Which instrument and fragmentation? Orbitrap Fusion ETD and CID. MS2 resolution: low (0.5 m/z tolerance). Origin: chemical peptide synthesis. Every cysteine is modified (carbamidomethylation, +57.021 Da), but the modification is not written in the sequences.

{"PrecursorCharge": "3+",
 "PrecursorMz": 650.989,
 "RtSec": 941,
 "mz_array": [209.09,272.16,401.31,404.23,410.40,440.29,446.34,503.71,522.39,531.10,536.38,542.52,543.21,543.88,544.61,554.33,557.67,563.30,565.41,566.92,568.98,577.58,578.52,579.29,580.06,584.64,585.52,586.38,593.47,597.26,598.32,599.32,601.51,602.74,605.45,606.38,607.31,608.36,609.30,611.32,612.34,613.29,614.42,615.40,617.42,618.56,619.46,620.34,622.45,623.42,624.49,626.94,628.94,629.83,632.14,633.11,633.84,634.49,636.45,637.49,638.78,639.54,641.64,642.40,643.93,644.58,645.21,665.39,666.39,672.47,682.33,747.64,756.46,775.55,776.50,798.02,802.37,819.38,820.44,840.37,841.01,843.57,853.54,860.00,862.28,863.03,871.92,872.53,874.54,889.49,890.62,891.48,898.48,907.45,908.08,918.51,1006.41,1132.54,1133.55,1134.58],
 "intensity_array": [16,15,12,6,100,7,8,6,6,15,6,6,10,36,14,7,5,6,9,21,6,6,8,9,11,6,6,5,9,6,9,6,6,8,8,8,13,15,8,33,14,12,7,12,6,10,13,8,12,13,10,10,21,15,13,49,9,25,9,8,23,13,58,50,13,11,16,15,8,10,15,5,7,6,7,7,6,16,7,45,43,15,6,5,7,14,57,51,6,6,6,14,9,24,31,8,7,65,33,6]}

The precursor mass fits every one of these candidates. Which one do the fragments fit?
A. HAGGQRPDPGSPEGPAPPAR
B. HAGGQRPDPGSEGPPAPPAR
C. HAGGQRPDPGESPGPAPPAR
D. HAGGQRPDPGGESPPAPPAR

A

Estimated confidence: almost certain
Annotated peaks: 440.29: y4, 608.36: y6, 665.39: y7, 891.48: y9, 446.34: y9²⁺, 1132.54: y12, 566.92: y12²⁺, 543.88: y16³⁺, 843.57: y17²⁺, 871.92: y18²⁺, 907.45: y19²⁺, 209.09: b2, 607.31: b6, 819.38: b8, 410.40: b8²⁺, 643.93: b13²⁺, 672.47: b14²⁺, 756.46: b16²⁺, 853.54: b18²⁺, 802.37: b8-NH3, 531.10: b11²⁺ or b17-H2O³⁺, 579.29: b12²⁺ or a6, 898.48: b9-H2O or y19-H2O²⁺, 645.21: parent-H2O³⁺, 609.30: y6 13C, 666.39: y7 13C, 820.44: b8 13C, 1133.55: y12 13C